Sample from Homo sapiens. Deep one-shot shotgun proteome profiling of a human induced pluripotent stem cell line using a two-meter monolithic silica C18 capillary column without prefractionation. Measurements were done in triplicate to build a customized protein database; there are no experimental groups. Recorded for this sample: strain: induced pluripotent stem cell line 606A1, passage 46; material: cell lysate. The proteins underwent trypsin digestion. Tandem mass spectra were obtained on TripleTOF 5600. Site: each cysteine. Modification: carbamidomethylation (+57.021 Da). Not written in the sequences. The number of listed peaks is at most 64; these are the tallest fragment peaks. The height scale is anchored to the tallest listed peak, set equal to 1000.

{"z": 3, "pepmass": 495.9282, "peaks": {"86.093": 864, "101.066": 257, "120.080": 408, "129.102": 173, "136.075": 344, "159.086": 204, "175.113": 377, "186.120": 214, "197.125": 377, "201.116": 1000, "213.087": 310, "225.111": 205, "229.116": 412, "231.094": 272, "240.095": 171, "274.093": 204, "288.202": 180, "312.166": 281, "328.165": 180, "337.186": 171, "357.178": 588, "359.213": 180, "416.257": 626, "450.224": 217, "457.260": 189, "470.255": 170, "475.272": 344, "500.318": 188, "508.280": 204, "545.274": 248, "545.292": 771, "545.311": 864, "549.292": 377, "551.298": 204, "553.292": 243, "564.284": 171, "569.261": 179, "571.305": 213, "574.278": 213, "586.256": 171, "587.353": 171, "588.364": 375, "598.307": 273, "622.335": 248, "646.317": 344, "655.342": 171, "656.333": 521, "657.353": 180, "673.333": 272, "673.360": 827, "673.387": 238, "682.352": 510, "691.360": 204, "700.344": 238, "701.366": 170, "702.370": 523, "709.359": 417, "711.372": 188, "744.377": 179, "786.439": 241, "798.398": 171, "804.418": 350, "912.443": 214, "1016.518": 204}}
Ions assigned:
- 288.202: y2
- 416.257: y3
- 545.311: y4
- 673.360: y5
- 337.186: y5^2+
- 786.439: y6
- 1016.518: y8
- 229.116: b2
- 357.178: b3
- 470.255: b4
- 571.305: b5
- 700.344: b6
- 655.342: y5-18
- 656.333: y5-17
- 553.292: b5-18
- 682.352: b6-18
- 457.260: int. ITEI
- 86.093: imm. L/I
What it could be:
1) DLQITEIQEQLR | near certain
Calculated monoisotopic mass: 1484.7835 Da; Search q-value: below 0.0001; Observed mass: 1484.763 Da; Residues whose order the peaks leave open: D1-L2, L11-R12